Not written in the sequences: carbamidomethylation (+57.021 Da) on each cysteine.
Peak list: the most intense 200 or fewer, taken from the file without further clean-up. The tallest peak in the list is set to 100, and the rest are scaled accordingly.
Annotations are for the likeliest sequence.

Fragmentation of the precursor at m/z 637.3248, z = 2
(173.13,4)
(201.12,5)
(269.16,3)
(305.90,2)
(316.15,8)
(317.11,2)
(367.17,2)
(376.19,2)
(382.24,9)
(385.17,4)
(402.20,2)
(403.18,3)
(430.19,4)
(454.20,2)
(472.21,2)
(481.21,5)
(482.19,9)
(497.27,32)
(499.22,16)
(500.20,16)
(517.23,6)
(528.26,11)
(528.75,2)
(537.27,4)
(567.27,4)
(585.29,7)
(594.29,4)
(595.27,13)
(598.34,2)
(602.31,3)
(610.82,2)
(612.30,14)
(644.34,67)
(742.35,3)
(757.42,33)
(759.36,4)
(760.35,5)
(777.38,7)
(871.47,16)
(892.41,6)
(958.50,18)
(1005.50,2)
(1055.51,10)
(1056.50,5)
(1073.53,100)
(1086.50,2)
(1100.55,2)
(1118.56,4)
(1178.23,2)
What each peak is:
y2+: 269.16
y3+: 382.24
y4+: 497.27
y5+: 644.34
y6+: 757.42
y7+: 871.47
y8+: 958.50
y9+: 1073.53
y9++: 537.27
b2+: 201.12
b3+: 316.15
b4+: 403.18
b5+: 517.23
b7+: 777.38
b8+: 892.41
b9+: 1005.50
y9-H2O+: 1055.51
y9-H2O++: 528.26
y9-NH3++: 528.75
y10-NH3++: 585.29
b4-H2O+: 385.17
b5-H2O+: 499.22
b5-NH3+: 500.20
b6-H2O+: 612.30
b7-H2O+: 759.36
b7-NH3+: 760.35
b10-H2O+: 1100.55
a2+: 173.13
internal DSN: 317.11
internal IFD: 376.19
internal IDSN: 430.19
Suggested sequence: SIDSNIFDLLH (confident, 99%)
Modified residues: none; Molecular formula: C57H88N14O19; Precursor mass error: +0.0 ppm; Intensity explained: 86%; Bond coverage: 8 of 10; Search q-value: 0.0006; Protein: Merozoite surface protein MSA180 (PF3D7_1014100, Q8IJQ4); Location: 534-544; Cleavage: one end was not made by the enzyme; Order not shown by the fragments: S1-I2, L10-H11

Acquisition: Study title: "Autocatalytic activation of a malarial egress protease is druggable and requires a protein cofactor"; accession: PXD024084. Species of origin: Plasmodium falciparum 3D7. Sample conditions: material: schizonts (in human erythrocytes); extract: anti-HA immunoprecipitate, SDS-PAGE gel band; fraction: gel band J. The protease used was trypsin. Which instrument and fragmentation? Orbitrap Fusion Lumos and CID.